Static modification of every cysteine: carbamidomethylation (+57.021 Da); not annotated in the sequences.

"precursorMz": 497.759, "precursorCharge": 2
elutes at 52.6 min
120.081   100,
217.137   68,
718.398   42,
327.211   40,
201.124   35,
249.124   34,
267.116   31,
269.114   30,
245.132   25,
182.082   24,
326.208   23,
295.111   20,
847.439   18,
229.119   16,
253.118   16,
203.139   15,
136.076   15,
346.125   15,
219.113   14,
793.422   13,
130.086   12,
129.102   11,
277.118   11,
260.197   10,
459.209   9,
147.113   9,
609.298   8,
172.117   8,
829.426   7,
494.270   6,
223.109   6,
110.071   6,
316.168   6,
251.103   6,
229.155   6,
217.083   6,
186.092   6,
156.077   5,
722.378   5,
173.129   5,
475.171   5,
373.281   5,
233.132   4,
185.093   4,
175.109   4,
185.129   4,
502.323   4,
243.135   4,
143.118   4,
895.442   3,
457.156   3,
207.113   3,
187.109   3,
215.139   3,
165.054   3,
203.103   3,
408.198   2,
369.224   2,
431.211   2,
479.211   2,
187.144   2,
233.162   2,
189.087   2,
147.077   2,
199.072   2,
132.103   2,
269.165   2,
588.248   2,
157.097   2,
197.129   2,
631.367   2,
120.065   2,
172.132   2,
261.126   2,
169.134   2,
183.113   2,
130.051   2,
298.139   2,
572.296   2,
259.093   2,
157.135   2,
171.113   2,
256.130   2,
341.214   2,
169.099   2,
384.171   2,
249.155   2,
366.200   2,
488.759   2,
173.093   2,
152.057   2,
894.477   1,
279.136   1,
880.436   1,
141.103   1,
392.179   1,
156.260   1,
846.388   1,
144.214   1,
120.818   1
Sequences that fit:
1. FESEEILK (confident, 99%)
Chemical formula: C45H71N9O16 | Theoretical neutral mass: 993.5019 Da | Bonds covered: 7 of 7 | Protein match: UDP glucuronosyltransferase 5 family, polypeptide C3 isoform X4 (ugt5c3, A0AC58HTM5) | Organism: Danio rerio | Precursor neutral mass: 993.503 Da | Residues whose order the peaks leave open: none
Explained peaks:
m/z 120.08: imm. F
m/z 718.40: y6
m/z 249.12: a2
m/z 847.44: y7
m/z 346.13: int ESE
m/z 130.09: y1-17
m/z 129.10: y1-18
m/z 277.12: b2
m/z 260.20: y2
m/z 459.21: int SEEI
m/z 147.11: y1
m/z 829.43: y7-18
m/z 373.28: y3
m/z 502.32: y4
m/z 631.37: y5

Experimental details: The sample comes from Danio rerio. Experimental condition: material: gut; genotype: wild type. The digest was prepared with trypsin. Instrument and fragmentation method: Orbitrap Exploris 480, HCD.